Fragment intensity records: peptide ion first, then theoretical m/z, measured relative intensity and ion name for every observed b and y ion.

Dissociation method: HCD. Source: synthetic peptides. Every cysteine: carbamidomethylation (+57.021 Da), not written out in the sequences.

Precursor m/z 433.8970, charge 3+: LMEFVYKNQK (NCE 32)
147.1128 21 y_1
195.1108 1 y_3++
245.1318 10 b_2
275.1714 9 y_2
340.6899 9 y_5++
374.1744 5 b_3
389.2143 48 y_3
390.2242 21 y_6++
463.7584 38 y_7++
517.3093 42 y_4
521.2429 3 b_4
528.2797 24 y_8++
593.7999 32 y_9++
680.3726 100 y_5
779.4410 52 y_6
926.5094 36 y_7
1055.5520 10 y_8

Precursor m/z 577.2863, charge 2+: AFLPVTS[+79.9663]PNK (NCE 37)
147.1128 22 y_1
219.1128 100 b_2
261.1557 3 y_2
332.1969 5 b_3
358.2085 31 y_3
411.6915 25 y_7++
525.2068 3 y_4
626.2545 12 y_5
725.3229 7 y_6
822.3757 47 y_7
935.4598 5 y_8

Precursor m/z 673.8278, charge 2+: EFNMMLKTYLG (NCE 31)
189.1234 100 y_2
277.1183 55 b_2
352.1867 8 y_3
391.1612 98 b_3
453.2344 5 y_4
522.2017 23 b_4
581.3293 100 y_5
653.2422 16 b_5
694.4134 87 y_6
766.3262 13 b_6
825.4539 73 y_7
956.4944 27 y_8
995.4689 52 b_8
1070.5374 32 y_9
1158.5322 31 b_9

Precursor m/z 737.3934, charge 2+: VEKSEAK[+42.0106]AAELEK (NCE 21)
147.1128 8 y_1
229.1183 7 b_2
276.1554 9 y_2
357.2133 10 b_3
389.2395 8 y_3
444.2453 7 b_4
589.3192 7 y_5
623.3379 100 y_11++
644.3250 6 b_6
660.3563 24 y_6
687.8592 26 y_12++
814.4305 9 b_7
885.4677 9 b_8
901.4989 23 y_8
956.5048 7 b_9
1030.5415 6 y_9
1085.5474 8 b_10
1117.5735 61 y_10
1198.6313 8 b_11
1245.6685 8 y_11
1327.6740 9 b_12

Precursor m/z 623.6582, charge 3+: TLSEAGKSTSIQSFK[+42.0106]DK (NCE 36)
147.1128 49 y_1
215.1390 67 b_2
262.1397 42 y_2
432.2453 67 y_3
579.3137 33 y_4
666.3457 100 y_5
684.3619 12 y_12++
719.8804 33 y_13++
794.4043 47 y_6
827.9178 53 y_15++
907.4883 11 y_7
962.4789 8 b_10
994.5204 35 y_8
1095.5681 29 y_9
1182.6001 70 y_10

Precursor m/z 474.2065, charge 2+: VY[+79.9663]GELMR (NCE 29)
175.1190 14 y_1
306.1594 7 y_2
343.1053 28 b_2
400.1268 3 b_3
419.2435 12 y_3
529.1694 5 b_4
548.2861 4 y_4
605.3076 96 y_5
642.2535 2 b_5
848.3372 100 y_6

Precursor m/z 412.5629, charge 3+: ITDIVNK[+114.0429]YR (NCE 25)
175.1190 14 y_1
215.1390 20 b_2
290.6637 3 y_3++
330.1660 50 b_3
338.1823 48 y_2
347.6852 9 y_4++
397.2194 14 y_5++
443.2500 14 b_4
453.7614 13 y_6++
511.2749 6 y_7++
561.7988 26 y_8++
580.3202 32 y_3
694.3631 100 y_4
793.4315 73 y_5
906.5156 15 y_6

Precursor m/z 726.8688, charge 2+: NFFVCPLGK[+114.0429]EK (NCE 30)
147.1128 6 y_1
262.1186 39 b_2
409.1870 86 b_3
473.2448 16 y_7++
508.2554 14 b_4
518.2933 11 y_3
575.3148 29 y_4
596.3132 8 y_9++
688.3988 8 y_5
785.4516 100 y_6
945.4822 73 y_7
1044.5507 34 y_8
1191.6190 17 y_9

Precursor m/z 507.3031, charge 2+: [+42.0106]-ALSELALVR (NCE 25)
175.1190 20 y_1
227.1390 44 b_2
274.1874 22 y_2
314.1711 15 b_3
350.7213 2 y_6++
387.2714 30 y_3
394.2372 6 y_7++
443.2137 22 b_4
450.7793 27 y_8++
458.3085 58 y_4
556.2977 20 b_5
571.3926 65 y_5
627.3348 22 b_6
700.4352 51 y_6
740.4189 7 b_7
787.4672 100 y_7
900.5513 4 y_8

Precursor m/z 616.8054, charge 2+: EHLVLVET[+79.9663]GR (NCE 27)
175.1190 15 y_1
232.1404 24 y_2
267.1088 100 b_2
380.1928 89 b_3
413.1544 3 y_3
479.2613 38 b_4
542.1970 11 y_4
552.2841 15 y_9++
592.3453 18 b_5
641.2654 32 y_5
691.4138 10 b_6
754.3495 61 y_6
820.4564 4 b_7
853.4179 51 y_7
966.5020 54 y_8

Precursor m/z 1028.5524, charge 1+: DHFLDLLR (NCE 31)
175.1190 23 y_1
253.0931 16 b_2
288.2030 3 y_2
400.1616 21 b_3
401.2871 45 y_3
513.2456 8 b_4
516.3140 3 y_4
628.2725 31 b_5
741.3566 22 b_6
854.4407 13 b_7
913.5254 100 y_7